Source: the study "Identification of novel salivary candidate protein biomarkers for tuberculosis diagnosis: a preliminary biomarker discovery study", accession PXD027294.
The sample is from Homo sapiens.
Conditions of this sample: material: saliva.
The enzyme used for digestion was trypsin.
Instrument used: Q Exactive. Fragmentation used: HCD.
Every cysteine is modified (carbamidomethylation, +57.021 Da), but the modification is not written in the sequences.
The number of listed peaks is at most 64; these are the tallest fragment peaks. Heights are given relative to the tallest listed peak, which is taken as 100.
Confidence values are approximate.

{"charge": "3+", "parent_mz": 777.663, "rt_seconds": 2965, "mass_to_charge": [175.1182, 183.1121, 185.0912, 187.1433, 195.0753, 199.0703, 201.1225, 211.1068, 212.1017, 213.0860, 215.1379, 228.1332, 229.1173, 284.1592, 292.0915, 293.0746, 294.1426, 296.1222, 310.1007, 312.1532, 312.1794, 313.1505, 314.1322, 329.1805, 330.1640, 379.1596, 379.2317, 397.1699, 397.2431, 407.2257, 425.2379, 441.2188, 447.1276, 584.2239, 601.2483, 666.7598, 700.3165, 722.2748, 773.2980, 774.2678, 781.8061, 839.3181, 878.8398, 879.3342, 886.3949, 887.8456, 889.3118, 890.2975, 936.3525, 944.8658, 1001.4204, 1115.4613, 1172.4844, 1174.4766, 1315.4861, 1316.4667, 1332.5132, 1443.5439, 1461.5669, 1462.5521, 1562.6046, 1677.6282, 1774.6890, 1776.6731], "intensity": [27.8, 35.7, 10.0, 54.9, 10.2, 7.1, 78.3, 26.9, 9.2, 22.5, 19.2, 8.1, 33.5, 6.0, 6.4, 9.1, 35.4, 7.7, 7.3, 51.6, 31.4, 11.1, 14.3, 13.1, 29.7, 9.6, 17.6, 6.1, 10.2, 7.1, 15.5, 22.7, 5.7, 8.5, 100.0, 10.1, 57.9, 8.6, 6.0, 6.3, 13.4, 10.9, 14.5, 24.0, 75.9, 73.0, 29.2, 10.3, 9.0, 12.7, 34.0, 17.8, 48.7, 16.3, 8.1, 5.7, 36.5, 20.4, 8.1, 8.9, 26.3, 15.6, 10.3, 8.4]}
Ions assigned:
mz,ion
175.1182,y1+
312.1794,y2+
441.2188,y3+
601.2483,y4+
700.3165,y5+
886.3949,y6+
1001.4204,y7+
1115.4613,y8+
1172.4844,y9+
1332.5132,y10+
666.7598,y10++
1461.5669,y11+
1562.6046,y12+
781.8061,y12++
1677.6282,y13+
839.3181,y13++
1774.6890,y14+
887.8456,y14++
944.8658,y15++
229.1173,b2+
330.1640,b3+
584.2239,y4-NH3+
1315.4861,y10-NH3+
1443.5439,y11-H2O+
722.2748,y11-H2O++
773.2980,y12-NH3++
878.8398,y14-H2O++
879.3342,y14-NH3++
936.3525,y15-NH3++
211.1068,b2-H2O+
312.1532,b3-H2O+
425.2379,b4-H2O+
201.1225,a2+
185.0912,internal-PD-CO
187.1433,internal-TI-CO
212.1017,internal-NP
213.0860,internal-PD
215.1379,internal-TI
228.1332,internal-IN
296.1222,internal-PDT-H2O
314.1322,internal-PDT
329.1805,internal-TIN
447.1276,internal-CGND
Candidate peptides:
1) EVTINPDTT(fo)CGNDWVCEHR, moderate
2) EVTINPDT(fo)TCGNDWVCEHR, very low